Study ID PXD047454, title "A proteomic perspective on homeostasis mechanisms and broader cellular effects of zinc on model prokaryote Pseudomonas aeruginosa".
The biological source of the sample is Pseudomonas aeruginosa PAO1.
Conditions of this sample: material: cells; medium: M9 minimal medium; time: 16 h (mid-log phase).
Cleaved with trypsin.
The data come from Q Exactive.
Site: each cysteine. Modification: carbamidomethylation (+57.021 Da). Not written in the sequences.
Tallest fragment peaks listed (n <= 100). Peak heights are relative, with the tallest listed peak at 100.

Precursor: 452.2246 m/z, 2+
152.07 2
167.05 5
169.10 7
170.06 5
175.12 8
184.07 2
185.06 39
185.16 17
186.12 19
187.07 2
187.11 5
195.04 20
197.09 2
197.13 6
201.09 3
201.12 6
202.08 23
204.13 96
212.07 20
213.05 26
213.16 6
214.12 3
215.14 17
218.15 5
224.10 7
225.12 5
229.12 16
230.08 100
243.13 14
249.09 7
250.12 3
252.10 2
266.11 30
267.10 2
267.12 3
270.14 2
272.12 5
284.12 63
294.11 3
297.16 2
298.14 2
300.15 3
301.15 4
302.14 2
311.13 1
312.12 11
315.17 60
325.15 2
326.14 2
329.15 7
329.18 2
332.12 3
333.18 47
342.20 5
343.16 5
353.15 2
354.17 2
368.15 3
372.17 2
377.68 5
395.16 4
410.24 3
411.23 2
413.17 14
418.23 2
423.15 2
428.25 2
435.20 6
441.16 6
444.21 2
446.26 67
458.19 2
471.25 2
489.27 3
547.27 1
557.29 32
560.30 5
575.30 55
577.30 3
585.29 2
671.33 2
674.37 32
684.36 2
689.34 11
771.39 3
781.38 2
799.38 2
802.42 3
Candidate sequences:
  DNVEIEGK | firm, 99%
Chemical formula: C37H62N10O16
Calculated mass: 902.4345 Da
Precursor mass error: +0.1 ppm
Share of listed intensity explained: 67%
Cleavages seen: 5 of 7
Source protein: Elongation factor G 1 (fusA, Q9HWD2)
Taxon: Pseudomonas aeruginosa
Stretches of unproven order: D1-N2, G7-K8
Fragment matches: y2 (204.13); y3 (333.18); y4 (446.26); y5 (575.30); y6 (674.37); b2 (230.08); b3 (329.15); b4 (458.19); y2-H2O (186.12); y2-NH3 (187.11); y3-H2O (315.17); y4-H2O (428.25); y5-H2O (557.29); y7-NH3 (771.39); b2-H2O (212.07); b2-NH3 (213.05); b3-H2O (311.13); b3-NH3 (312.12); b4-NH3 (441.16); a2 (202.08); a3 (301.15); internal EG (187.07); internal VE-CO (201.12); internal NV (214.12); internal EI-CO (215.14); internal EI-H2O (225.12); internal VE (229.12); internal EI (243.13); internal IEG (300.15); internal NVE-H2O (325.15); internal VEI (342.20); internal NVE (343.16); internal EIE-H2O (354.17); internal EIE (372.17); internal VEIE (471.25)